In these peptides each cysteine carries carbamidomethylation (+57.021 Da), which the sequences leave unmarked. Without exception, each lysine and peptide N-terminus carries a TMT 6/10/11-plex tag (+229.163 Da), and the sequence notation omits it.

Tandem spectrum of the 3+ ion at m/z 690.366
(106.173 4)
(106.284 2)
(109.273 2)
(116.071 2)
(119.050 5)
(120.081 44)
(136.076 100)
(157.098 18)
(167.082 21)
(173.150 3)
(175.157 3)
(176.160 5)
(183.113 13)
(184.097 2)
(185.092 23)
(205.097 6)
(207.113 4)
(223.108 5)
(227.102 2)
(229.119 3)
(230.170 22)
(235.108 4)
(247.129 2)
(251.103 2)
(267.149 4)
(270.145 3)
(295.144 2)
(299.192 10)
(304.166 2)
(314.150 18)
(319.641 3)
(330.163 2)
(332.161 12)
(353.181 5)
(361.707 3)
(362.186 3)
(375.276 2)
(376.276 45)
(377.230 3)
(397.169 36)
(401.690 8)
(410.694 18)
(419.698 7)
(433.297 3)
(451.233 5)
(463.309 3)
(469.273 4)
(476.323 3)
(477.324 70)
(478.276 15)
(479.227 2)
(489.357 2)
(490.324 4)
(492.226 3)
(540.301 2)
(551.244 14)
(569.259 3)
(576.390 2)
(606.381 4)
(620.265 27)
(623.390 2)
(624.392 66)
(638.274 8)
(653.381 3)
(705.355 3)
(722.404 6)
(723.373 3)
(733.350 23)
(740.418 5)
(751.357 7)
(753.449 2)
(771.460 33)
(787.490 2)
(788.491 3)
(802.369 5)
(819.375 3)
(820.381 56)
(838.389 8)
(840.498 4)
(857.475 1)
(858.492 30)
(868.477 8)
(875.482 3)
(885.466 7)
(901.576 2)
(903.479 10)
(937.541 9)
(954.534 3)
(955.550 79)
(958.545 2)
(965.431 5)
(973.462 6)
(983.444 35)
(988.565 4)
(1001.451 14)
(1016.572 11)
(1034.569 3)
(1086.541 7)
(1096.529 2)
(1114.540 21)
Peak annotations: y1 +K at 376.276, y2 +T at 477.324, y3 +F at 624.392, y4 +F at 771.460, y5 +S at 858.492, y6 +P at 955.550, y6++ at 478.276, b1 +S[Phospho] at 397.169, b3 +PG at 551.244, b4 +S at 638.274, b5 +I at 751.357, b6 +S at 838.389, b7 +Y at 1001.451, b8 +L at 1114.540, y3-H2O at 606.381, y4-H2O at 753.449, y4-H2O++ at 377.230, y6-H2O at 937.541, y6-H2O++ at 469.273, b4-H3PO4 at 540.301, b4-H2O at 620.265, b5-H3PO4 at 653.381, b5-H2O at 733.350, b6-H3PO4 at 740.418, b6-H2O at 820.381, b7-H3PO4 at 903.479, b7-H2O at 983.444, b8-H2O at 1096.529, a7 at 973.462, a8 at 1086.541, int. PS-CO at 157.098, int. PS-H2O at 167.082, int. PS at 185.092, int. SF-CO at 207.113, int. SY-CO at 223.108, int. SF at 235.108, int. SY at 251.103, int. FF-CO at 267.149, int. FF at 295.144, int. PSF-H2O at 314.150, int. PSF at 332.161, int. PSFF at 479.227, Imm-F at 120.081, Imm-Y at 136.076, intact tag at 230.170
First choice: S[Phospho]PGSISYLPSFFTK
Match confidence: 99%
Elemental formula: C89[13C]8H148N17[15N]2O28P
Share of listed intensity explained: 80%
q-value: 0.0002
From protein: Nuclear receptor corepressor 1 (Ncor1, Q60974)
Species: Mus musculus
Observed mass: 2068.076 Da
Residues the ladder does not order: P2-G3

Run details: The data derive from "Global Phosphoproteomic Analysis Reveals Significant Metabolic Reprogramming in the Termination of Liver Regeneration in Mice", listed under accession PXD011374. Sampled organism(s): Mus musculus. Experimental condition: material: liver; extract: phosphopeptides (IMAC enrichment). Protease used: trypsin. Acquired on Q Exactive Plus with HCD.